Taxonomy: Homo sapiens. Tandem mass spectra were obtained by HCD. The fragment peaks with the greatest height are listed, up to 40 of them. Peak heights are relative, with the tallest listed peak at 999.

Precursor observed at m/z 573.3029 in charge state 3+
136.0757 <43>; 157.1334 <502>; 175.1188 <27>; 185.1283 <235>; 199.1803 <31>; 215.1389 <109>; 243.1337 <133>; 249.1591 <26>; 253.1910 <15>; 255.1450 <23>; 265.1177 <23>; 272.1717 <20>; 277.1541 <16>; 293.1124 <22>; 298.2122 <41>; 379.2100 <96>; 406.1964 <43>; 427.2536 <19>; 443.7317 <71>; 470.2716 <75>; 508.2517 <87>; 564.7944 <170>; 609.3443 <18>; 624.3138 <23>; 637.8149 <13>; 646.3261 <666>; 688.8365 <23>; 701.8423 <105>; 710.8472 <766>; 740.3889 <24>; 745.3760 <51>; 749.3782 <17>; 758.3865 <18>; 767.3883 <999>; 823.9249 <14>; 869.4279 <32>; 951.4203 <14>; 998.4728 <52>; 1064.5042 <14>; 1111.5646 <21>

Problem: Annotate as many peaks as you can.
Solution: 175.1188 is y1, 272.1717 is y2, 470.2716 is y4, 379.2100 is y6++, 443.7317 is y7++, 508.2517 is y8++, 564.7944 is y9++, 646.3261 is y10++, 710.8472 is y11++, 767.3883 is y12++, 823.9249 is y13++, 185.1283 is b2, 298.2122 is b3, 427.2536 is b4, 255.1450 is y2-NH3, 609.3443 is y5-NH3, 740.3889 is y6-NH3, 869.4279 is y7-NH3, 998.4728 is y8-NH3, 1111.5646 is y9-NH3, 637.8149 is y10-NH3++, 701.8423 is y11-H2O++, 758.3865 is y12-H2O++, 157.1334 is a2, 215.1389 is internal IE-CO, 243.1337 is internal IE, 249.1591 is internal YL-CO, 265.1177 is internal EY-CO, 277.1541 is internal YL, 293.1124 is internal EY, 406.1964 is internal IEY, 136.0757 is imm Y

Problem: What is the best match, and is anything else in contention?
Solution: AIIEYLEEMRPTPR
Estimated probability: 0.99

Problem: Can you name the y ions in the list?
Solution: y1, y2, y4, y6, y7, y8, y9, y10, y11, y12 and y13.

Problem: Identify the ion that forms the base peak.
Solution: The signal at m/z 767.3883 corresponds to y12++, namely the last 12 residues (IEYLEEMRPTPR), charge 2+.